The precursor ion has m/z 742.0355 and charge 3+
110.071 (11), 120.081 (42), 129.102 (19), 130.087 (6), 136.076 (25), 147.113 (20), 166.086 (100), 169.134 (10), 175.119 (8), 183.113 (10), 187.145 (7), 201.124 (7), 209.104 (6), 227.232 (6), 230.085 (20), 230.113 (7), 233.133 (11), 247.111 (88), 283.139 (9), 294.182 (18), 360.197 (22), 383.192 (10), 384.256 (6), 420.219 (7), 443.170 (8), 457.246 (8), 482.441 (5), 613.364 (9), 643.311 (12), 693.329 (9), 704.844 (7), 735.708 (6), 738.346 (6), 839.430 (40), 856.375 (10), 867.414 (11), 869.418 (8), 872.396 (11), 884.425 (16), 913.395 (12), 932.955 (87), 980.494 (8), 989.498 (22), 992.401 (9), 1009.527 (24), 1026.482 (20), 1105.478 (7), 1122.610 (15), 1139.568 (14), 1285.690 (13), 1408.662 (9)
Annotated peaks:
147.113 → y1 +K
294.182 → y2 +F
643.311 → y5 +ADY
839.430 → y7 +PV
420.219 → y7^2
1009.527 → y9 +GL
1122.610 → y10 +L
1285.690 → y11 +Y
932.955 → y16^2
989.498 → y17^2 +L
247.111 → b2 +VM(+15.99)
360.197 → b3 +L
457.246 → b4 +P
693.329 → b12^2
884.425 → b16^2
129.102 → y1-H2O
130.087 → y1-NH3
980.494 → y17-H2O^2
183.113 → b2-CH4SO
283.139 → internal PGQ
383.192 → internal PVAD
443.170 → internal PGQC(+57.02)
110.071 → imm H
120.081 → imm F
136.076 → imm Y
Best candidate: VM(+15.99)LPGQC(+57.02)HYLGLPVADYFK - 0.99
Mods: oxidation on M2 and carbamidomethylation on C7 | Intensity explained: 62% | Cleavages seen: 11 of 18 | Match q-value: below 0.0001 | Protein: ERI1 exoribonuclease 3 (Eri3, Q8C460) | Measured neutral mass: 2223.085 Da

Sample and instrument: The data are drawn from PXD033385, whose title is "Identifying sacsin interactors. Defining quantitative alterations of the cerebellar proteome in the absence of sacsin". The study's record names Homo sapiens and Mus musculus. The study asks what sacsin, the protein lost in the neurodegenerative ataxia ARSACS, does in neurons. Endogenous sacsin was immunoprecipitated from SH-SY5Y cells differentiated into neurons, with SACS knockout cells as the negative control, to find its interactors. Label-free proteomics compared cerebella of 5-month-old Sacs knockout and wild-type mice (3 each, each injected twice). Sample conditions: strain: C57BL/6; material: cerebellum; genotype: Sacs knockout; extract: whole tissue lysate (8 M urea); method: Orbitrap Exploris 480. Proteins were subjected to digestion with trypsin. Acquired with HCD fragmentation.